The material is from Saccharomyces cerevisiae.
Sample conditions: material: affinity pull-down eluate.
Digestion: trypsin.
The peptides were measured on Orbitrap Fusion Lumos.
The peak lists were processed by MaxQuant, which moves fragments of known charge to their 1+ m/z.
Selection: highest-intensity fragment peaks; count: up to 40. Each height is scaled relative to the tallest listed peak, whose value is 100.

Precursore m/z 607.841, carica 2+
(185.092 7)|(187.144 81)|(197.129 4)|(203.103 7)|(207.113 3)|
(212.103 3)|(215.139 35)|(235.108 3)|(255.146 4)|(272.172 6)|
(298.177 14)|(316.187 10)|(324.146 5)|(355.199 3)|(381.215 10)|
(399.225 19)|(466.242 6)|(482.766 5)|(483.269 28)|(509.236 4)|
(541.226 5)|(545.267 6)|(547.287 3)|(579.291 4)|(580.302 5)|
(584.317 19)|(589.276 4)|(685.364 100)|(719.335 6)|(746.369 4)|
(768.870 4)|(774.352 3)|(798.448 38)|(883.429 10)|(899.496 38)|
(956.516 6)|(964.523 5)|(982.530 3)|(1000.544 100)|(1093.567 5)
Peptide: TITTITTPNPR
Match confidence: 99%
Lower-ranked matches: -
Chemical formula: C52H91N15O18 | Intensity explained: 84% | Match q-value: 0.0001 | From protein: Pre-mRNA-processing factor 19 (PRP19, P32523) | Residues: 230-240 | Order taken from the database: T1-I2, P8-N9, P10-R11
Interpreted peaks:
- 272.172: y2
- 483.269: y4
- 584.317: y5
- 685.364: y6
- 798.448: y7
- 899.496: y8
- 1000.544: y9
- 215.139: b2
- 316.187: b3
- 255.146: y2-17
- 466.242: y4-17
- 982.530: y9-18
- 197.129: b2-18
- 298.177: b3-18
- 399.225: b4-18
- 187.144: a2
- 185.092: int. TT-18
- 203.103: int. TT
- 212.103: int. PN